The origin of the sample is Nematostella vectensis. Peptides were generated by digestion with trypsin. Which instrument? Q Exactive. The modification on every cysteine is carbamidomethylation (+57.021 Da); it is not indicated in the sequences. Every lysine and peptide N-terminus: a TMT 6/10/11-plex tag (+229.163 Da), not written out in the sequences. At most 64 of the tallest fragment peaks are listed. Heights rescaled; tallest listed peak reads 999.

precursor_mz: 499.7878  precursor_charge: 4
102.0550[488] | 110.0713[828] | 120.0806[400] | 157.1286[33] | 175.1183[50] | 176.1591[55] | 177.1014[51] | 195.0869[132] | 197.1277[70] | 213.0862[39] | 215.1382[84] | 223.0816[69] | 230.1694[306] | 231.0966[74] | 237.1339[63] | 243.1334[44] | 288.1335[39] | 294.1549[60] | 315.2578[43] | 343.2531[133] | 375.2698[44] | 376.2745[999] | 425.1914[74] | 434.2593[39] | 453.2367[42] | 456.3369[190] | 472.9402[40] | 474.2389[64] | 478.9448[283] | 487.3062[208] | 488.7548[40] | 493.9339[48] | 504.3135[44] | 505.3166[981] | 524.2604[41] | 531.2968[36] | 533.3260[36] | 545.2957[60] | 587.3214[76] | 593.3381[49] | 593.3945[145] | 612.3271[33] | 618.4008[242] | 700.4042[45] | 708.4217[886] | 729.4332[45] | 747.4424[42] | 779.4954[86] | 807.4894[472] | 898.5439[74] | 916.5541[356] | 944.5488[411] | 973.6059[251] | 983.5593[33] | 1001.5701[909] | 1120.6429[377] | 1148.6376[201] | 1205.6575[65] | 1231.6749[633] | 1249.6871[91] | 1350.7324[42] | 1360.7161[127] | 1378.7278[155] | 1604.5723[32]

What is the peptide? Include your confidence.
- ILHDVHGFTELEK, probability 99%

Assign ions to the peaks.
376.2745 y1; 505.3166 y2; 618.4008 y3; 747.4424 y4; 343.2531 b1; 456.3369 b2; 593.3945 b3; 708.4217 b4; 807.4894 b5; 944.5488 b6; 1001.5701 b7; 1148.6376 b8; 1249.6871 b9; 1378.7278 b10; 487.3062 y2-H2O; 729.4332 y4-H2O; 983.5593 b7-H2O; 1231.6749 b9-H2O; 1360.7161 b10-H2O; 315.2578 a1; 779.4954 a5; 916.5541 a6; 1120.6429 a8; 1350.7324 a10; 195.0869 int HG; 213.0862 int TE-H2O; 215.1382 int EL-CO; 231.0966 int TE; 237.1339 int VH; 243.1334 int EL; 294.1549 int VHG; 102.0550 E immonium; 110.0713 H immonium; 120.0806 F immonium; 230.1694 cleaved tag

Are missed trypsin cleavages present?
Count: 0.

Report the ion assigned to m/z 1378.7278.
m/z 1378.7278 is labelled b10, which refers to the first 10 residues (ILHDVHGFTE), charge 1+.

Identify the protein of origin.
Guanine nucleotide-binding protein G(s) subunit alpha (NEMVEDRAFT_v1g158666, A7RHA6), residues 62 to 74.